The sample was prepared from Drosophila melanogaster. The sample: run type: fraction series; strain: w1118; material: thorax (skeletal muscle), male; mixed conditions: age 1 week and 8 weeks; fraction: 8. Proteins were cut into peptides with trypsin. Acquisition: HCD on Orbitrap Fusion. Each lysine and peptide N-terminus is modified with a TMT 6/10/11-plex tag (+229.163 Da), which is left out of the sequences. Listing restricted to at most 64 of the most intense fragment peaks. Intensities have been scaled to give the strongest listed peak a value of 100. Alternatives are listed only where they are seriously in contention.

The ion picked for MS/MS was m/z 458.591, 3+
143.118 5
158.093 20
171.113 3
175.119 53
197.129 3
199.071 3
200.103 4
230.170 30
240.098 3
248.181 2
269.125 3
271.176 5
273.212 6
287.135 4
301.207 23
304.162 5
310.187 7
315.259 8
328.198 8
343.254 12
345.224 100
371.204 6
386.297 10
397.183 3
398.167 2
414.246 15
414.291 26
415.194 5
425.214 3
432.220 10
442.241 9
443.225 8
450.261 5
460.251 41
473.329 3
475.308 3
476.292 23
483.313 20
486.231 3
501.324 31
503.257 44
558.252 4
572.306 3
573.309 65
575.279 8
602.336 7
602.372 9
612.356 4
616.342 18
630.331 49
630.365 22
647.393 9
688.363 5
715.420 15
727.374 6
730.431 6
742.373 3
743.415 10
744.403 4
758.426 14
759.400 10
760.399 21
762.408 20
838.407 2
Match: AISEQIAQER
Reliability: 99%
Modifications: only the fixed ones
Molecular formula: C55[13C]4H101N16[15N]O20
Calculated mass: 1372.7513 Da
Cleavages seen: 9 of 9
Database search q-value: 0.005
Stretches of unproven order: none
Ions assigned:
158.09,y1-NH3
175.12,y1
230.17,tag ion
273.21,a1
287.14,y2-NH3
301.21,b1
304.16,y2
386.30,a2
414.29,b2
415.19,y3-NH3
432.22,y3
473.33,a3
483.31,b3-H2O
486.23,y4-NH3
501.32,b3
503.26,y4
602.37,a4
612.36,b4-H2O
616.34,y5
630.37,b4
727.37,y6-NH3
730.43,a5
744.40,y6
758.43,b5